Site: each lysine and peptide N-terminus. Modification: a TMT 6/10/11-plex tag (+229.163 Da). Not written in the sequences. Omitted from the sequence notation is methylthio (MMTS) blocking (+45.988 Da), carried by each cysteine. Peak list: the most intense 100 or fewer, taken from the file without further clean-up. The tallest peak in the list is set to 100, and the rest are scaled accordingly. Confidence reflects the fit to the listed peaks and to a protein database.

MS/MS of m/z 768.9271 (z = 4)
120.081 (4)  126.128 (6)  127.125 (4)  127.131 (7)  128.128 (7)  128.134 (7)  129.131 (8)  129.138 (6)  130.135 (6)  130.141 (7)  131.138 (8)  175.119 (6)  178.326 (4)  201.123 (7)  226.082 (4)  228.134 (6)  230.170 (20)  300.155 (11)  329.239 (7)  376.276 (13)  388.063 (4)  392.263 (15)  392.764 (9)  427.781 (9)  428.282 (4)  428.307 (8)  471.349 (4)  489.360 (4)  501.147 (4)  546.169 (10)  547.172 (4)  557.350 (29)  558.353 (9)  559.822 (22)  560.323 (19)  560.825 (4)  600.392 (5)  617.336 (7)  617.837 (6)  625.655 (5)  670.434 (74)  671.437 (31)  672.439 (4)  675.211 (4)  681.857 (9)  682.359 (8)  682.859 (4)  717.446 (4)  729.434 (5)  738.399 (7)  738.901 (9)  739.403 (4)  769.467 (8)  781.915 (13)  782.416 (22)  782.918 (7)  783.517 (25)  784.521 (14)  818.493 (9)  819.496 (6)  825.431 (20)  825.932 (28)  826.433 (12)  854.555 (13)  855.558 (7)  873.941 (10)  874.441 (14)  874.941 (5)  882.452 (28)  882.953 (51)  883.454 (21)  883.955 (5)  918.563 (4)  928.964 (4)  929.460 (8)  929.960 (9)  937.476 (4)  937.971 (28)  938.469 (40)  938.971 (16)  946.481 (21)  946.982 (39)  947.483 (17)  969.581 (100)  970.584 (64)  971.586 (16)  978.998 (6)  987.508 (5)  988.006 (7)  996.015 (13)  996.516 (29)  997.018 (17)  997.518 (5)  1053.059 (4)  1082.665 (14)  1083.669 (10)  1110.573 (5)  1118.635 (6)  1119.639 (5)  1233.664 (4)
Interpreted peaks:
* 175.119 = y(1)+
* 1118.635 = y(7)+
* 559.822 = y(7)++
* 1233.664 = y(8)+
* 617.336 = y(8)++
* 681.857 = y(9)++
* 738.399 = y(10)++
* 781.915 = y(11)++
* 825.431 = y(12)++
* 882.452 = y(13)++
* 946.481 = y(14)++
* 996.015 = y(15)++
* 329.239 = b(1)+
* 428.307 = b(2)+
* 557.350 = b(3)+
* 670.434 = b(4)+
* 783.517 = b(5)+
* 854.555 = b(6)+
* 969.581 = b(7)+
* 1082.665 = b(8)+
* 873.941 = y(13)-NH3++
* 937.476 = y(14)-H2O++
* 937.971 = y(14)-NH3++
* 987.508 = y(15)-NH3++
* 201.123 = internal-SL
* 228.134 = internal-VQ
* 300.155 = internal-LAD
* 600.392 = internal-IEK
* 729.434 = internal-IEKE
* 230.170 = intact tag
* 126.128 = tag reporter
* 127.125 = tag reporter
* 127.131 = tag reporter
* 128.128 = tag reporter
* 128.134 = tag reporter
* 129.131 = tag reporter
* 129.138 = tag reporter
* 130.135 = tag reporter
* 130.141 = tag reporter
* 131.138 = tag reporter
* 558.353 = b(3)+ M+1
* 560.323 = y(7)++ M+1
* 560.825 = y(7)++ M+2
* 617.837 = y(8)++ M+1
* 671.437 = b(4)+ M+1
* 672.439 = b(4)+ M+2
* 682.359 = y(9)++ M+1
* 682.859 = y(9)++ M+2
* 738.901 = y(10)++ M+1
* 739.403 = y(10)++ M+2
* 782.416 = y(11)++ M+1
* 782.918 = y(11)++ M+2
* 784.521 = b(5)+ M+1
* 825.932 = y(12)++ M+1
* 826.433 = y(12)++ M+2
* 855.558 = b(6)+ M+1
* 874.441 = y(13)-NH3++ M+1
* 874.941 = y(13)-NH3++ M+2
* 882.953 = y(13)++ M+1
* 883.454 = y(13)++ M+2
* 883.955 = y(13)++ M+3
* 938.469 = y(14)-NH3++ M+1
* 938.971 = y(14)-NH3++ M+2
* 946.982 = y(14)++ M+1
* 947.483 = y(14)++ M+2
* 970.584 = b(7)+ M+1
* 971.586 = b(7)+ M+2
* 988.006 = y(15)-NH3++ M+1
* 996.516 = y(15)++ M+1
* 997.018 = y(15)++ M+2
* 997.518 = y(15)++ M+3
* 1083.669 = b(8)+ M+1
* 1119.639 = y(7)+ M+1
Best candidate: VVELLADIVQNSSLEDSQIEKER - 0.99
Modified residues: only the fixed ones
Mass error: +1.2 ppm
Explained intensity: 87%
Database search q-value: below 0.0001
Source protein: Cytochrome b-c1 complex subunit 1, mitochondrial (Uqcrc1, Q9CZ13)
Protein positions: 143-165
Precursor neutral mass: 3071.679 Da
Residues whose order the peaks leave open: S17-E22

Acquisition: The sample analysed here came from Mus musculus. Sample details: strain: C57BL/6J; material: quadriceps muscle; extract: TiO2 phosphopeptide enrichment (acetyl-lysine flow-through); sex: male; mixed groups: young, aged, aged + Corylin, pooled reference. Digest: trypsin. Mass spectrometer: Orbitrap Fusion Lumos.